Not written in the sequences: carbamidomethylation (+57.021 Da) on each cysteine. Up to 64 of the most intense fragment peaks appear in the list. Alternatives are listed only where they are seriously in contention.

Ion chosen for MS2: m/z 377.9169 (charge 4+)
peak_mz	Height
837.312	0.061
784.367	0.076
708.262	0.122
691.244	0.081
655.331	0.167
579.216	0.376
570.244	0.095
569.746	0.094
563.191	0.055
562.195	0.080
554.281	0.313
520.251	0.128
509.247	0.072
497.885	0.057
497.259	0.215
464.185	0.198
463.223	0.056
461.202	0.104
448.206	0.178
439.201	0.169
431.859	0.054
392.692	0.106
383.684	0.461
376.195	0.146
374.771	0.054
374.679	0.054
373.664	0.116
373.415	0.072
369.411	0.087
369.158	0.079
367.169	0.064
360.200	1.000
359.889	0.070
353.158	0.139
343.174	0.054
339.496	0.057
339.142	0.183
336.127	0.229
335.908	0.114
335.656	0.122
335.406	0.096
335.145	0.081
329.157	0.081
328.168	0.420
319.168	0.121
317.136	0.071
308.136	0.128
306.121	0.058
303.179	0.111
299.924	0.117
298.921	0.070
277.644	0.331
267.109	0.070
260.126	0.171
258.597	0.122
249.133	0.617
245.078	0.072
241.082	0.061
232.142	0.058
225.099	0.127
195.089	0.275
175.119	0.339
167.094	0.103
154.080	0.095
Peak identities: 175.119 y1+, 225.099 int SH, 245.078 int DE, 249.133 y4++, 277.644 y5++, 303.179 y2+, 328.168 y6++, 335.145 b3-H2O+, 336.127 b3-NH3+, 343.174 y3-NH3+, 353.158 b3+, 360.200 y3+, 373.415 precursor-H2O++++, 373.664 precursor-NH3++++, 383.684 y7-H2O++, 392.692 y7++, 431.859 y11+++, 448.206 y8-H2O++, 497.259 y4+, 554.281 y5+, 569.746 y10-H2O++, 570.244 y10-NH3++, 579.216 b5-NH3+, 655.331 y6+, 708.262 b6-NH3+, 784.367 y7+
Ranked matches:
* QSHQDEETGHGQR (prob. 0.99)
Modifications: none
Calculated monoisotopic mass: 1507.6400 Da
Precursor error: -1.0 ppm
Matched intensity: 61%
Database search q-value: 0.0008
Species: Homo sapiens
Observed mass: 1507.638 Da
Order not shown by the fragments: Q1-S2, Q4-E6
Probably mixed in: HGSGLGHSSSHGQHGSGSGR, charge 5, m/z 377.97; its peaks: 195.089 b2+, 232.142 y2+, 339.142 b4+, 376.195 y4+, 509.247 b6+, 520.251 y6+

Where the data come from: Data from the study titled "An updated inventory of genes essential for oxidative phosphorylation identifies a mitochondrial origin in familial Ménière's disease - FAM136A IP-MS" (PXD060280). The sample material stems from Homo sapiens. Proteins were digested with trypsin. Fragmentation was carried out by HCD, with Orbitrap Exploris 480 as the instrument.